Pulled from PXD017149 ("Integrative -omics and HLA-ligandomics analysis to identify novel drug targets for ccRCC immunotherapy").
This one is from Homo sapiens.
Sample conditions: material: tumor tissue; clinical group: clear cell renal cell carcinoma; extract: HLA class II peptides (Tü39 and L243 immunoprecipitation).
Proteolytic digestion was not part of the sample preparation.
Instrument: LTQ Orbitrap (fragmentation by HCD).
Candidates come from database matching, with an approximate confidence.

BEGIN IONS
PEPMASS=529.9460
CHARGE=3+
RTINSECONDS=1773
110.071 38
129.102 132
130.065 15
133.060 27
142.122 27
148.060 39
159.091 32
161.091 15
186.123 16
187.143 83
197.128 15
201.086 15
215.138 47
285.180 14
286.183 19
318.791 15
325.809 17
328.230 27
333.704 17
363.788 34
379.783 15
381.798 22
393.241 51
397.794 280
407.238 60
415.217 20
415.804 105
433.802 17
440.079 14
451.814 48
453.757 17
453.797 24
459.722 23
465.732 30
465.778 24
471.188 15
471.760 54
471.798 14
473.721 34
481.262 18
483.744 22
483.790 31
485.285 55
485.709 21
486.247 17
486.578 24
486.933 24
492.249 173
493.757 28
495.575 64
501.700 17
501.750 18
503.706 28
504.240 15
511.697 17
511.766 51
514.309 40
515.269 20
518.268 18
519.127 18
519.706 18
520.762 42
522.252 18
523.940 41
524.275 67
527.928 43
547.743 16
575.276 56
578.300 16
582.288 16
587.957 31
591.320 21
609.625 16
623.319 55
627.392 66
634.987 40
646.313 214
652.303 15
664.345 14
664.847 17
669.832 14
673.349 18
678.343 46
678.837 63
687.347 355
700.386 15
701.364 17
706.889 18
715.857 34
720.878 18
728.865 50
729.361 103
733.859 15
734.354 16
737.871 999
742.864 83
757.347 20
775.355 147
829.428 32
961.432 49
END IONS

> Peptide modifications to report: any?
No.

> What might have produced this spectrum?
ITQRKWEAAREAE
Certainty: 0.99
Lower-ranked matches: none

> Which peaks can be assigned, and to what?
y1 at 148.060; y4 at 504.240; y5 at 575.276; y6 at 646.313; y7 at 775.355; y8 at 961.432; y10²⁺ at 623.319; y11²⁺ at 687.347; y12²⁺ at 737.871; y12³⁺ at 492.249; b2 at 215.138; b5 at 627.392; b6²⁺ at 407.238; b7²⁺ at 471.760; y2-H2O at 201.086; y7-H2O at 757.347; y11-H2O²⁺ at 678.343; y11-NH3²⁺ at 678.837; y12-H2O²⁺ at 728.865; y12-NH3²⁺ at 729.361; b2-H2O at 197.128; a2 at 187.143; prec-H2O³⁺ at 523.940; int(TQRK) at 514.309; immonium W at 159.091; prec-H2O³⁺ 13C at 524.275